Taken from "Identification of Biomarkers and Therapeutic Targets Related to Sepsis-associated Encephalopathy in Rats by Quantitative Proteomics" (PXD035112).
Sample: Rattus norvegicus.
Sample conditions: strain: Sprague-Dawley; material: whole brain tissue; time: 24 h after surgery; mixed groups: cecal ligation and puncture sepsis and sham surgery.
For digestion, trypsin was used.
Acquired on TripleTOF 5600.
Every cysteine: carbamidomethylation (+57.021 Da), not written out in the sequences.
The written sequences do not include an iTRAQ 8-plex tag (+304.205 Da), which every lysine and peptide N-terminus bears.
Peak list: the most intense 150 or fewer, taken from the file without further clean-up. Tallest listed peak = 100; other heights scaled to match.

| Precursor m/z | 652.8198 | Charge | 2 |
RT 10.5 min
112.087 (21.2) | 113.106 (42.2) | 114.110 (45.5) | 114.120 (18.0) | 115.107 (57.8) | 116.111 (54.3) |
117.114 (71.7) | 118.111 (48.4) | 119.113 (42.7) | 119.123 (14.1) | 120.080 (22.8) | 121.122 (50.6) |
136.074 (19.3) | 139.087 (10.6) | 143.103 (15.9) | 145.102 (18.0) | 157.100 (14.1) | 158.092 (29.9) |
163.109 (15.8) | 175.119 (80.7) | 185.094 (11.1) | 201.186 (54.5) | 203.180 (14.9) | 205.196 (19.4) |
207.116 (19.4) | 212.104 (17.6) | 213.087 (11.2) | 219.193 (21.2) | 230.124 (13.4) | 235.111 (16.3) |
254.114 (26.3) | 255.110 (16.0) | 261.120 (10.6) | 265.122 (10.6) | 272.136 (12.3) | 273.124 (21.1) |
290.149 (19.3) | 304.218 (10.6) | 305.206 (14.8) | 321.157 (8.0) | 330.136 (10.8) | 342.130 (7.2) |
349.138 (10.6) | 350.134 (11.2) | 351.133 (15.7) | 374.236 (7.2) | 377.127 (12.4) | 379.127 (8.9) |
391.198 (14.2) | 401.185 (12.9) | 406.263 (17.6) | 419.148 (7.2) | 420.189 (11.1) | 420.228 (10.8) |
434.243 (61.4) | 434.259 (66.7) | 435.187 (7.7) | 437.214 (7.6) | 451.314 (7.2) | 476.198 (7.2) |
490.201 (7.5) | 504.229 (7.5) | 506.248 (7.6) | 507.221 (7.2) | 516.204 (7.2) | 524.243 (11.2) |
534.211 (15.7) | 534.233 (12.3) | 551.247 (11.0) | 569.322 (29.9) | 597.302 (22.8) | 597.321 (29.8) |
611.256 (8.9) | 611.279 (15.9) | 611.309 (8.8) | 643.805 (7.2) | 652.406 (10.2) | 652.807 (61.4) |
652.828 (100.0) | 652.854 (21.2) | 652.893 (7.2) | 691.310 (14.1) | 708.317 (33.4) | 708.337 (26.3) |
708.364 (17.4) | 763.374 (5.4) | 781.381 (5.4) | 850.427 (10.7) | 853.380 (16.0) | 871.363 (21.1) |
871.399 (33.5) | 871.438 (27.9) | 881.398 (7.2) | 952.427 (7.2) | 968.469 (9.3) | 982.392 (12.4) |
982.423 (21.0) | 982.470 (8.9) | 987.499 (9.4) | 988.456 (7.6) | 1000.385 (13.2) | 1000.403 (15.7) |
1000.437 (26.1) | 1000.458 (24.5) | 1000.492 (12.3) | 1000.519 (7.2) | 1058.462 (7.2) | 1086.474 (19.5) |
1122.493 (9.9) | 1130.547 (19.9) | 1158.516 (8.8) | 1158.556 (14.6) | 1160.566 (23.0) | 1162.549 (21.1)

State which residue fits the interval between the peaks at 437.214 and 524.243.
Observed 87.029, residue mass 87.032, matched to serine (S).

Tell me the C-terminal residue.
R, that is, arginine.

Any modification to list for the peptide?
No reportable modification.

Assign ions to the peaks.
175.119  y(1)
290.149  y(2)
437.214  y(3)
524.243  y(4)
611.279  y(5)
708.337  y(6)
871.399  y(7)
434.259  b(1)
597.321  b(2)
1130.547  b(7)
158.092  y(1)-NH3
272.136  y(2)-H2O
273.124  y(2)-NH3
420.189  y(3)-NH3
506.248  y(4)-H2O
507.221  y(4)-NH3
254.114  y(4)-NH3++
691.310  y(6)-NH3
853.380  y(7)-H2O
850.427  b(5)-H2O
406.263  a(1)
569.322  a(2)
652.828  precursor++
350.134  int(SFD)
435.187  int(YPSS)
112.087  immonium R-NH3
136.074  immonium Y
113.106  tag reporter
114.110  tag reporter
114.120  tag reporter
115.107  tag reporter
116.111  tag reporter
117.114  tag reporter
118.111  tag reporter
119.113  tag reporter
121.122  tag reporter

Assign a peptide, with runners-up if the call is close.
EYPSSFDR
Confidence in the match: high

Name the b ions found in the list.
b1, b2 and b7.

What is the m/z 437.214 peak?
The annotation at m/z 437.214 is y(3), which stands for the last 3 residues (FDR), charge 1+.